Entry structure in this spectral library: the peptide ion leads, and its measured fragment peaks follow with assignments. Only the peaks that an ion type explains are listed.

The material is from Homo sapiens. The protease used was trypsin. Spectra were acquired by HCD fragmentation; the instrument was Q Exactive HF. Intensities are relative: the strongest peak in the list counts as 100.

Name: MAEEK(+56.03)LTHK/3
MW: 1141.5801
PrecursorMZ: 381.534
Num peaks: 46
84.045 6 immonium E-H2O
84.082 50 immonium K-NH3
86.097 35 immonium L/I
102.056 18 immonium E
104.054 100 immonium M
110.072 12 immonium H
129.103 13 y1-H2O
130.087 12 y1-NH3
147.113 20 y1
173.093 36 int. AE-CO
175.091 24 a2
201.088 29 int. AE
203.086 8 b2
211.119 2 int. TH-CO
231.099 4 int. EE-CO
239.115 16 int. TH
241.082 4 int. EE-H2O
259.094 3 int. EE
266.161 10 y2-H2O
284.172 22 y2
296.159 6 int. EK(+56.03)-H2O
314.173 4 int. EK(+56.03)
330.129 3 int. AEE
332.131 3 b3
334.189 2 int. LTH-H2O
341.718 7 y5²⁺
352.199 3 int. LTH
367.211 7 y3-H2O
385.220 29 y3
397.233 14 y6-H2O²⁺
406.239 6 y6²⁺
425.204 15 int. EEK(+56.03)-H2O
443.214 2 int. EEK(+56.03)
461.171 3 b4
461.754 26 y7-H2O²⁺
470.759 7 y7²⁺
480.293 6 y4-H2O
497.273 3 y8-H2O²⁺
498.305 21 y4
506.279 21 y8²⁺
664.418 2 y5-H2O
682.427 19 y5
793.459 11 y6-H2O
811.469 30 y6
922.502 2 y7-H2O
940.507 5 y7
Confidence: 0.90

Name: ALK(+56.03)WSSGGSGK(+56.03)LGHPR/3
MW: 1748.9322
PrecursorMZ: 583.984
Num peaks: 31
157.134 100 a2
158.092 8 y1-NH3
159.092 35 immonium W
175.120 56 y1
185.129 27 b2
242.150 15 int. GK(+56.03)
272.172 99 y2
298.214 11 int. LK(+56.03)
343.213 36 int. K(+56.03)W-CO
369.251 93 b3
371.209 20 int. K(+56.03)W
409.234 19 y3
454.262 12 y8²⁺
458.242 15 int. K(+56.03)WS
466.253 79 y4
511.284 29 y10²⁺
522.610 9 y14³⁺
554.802 32 y11²⁺
579.340 60 y5
589.311 15 y12-H2O²⁺
598.315 73 y12²⁺
682.350 8 y13-H2O²⁺
682.844 26 y13-NH3²⁺
691.351 45 y13²⁺
729.386 9 b6
763.472 14 y6
783.417 15 y14²⁺
820.486 26 y7
964.539 21 y9
1108.579 36 y11
1195.615 48 y12
Confidence: 0.90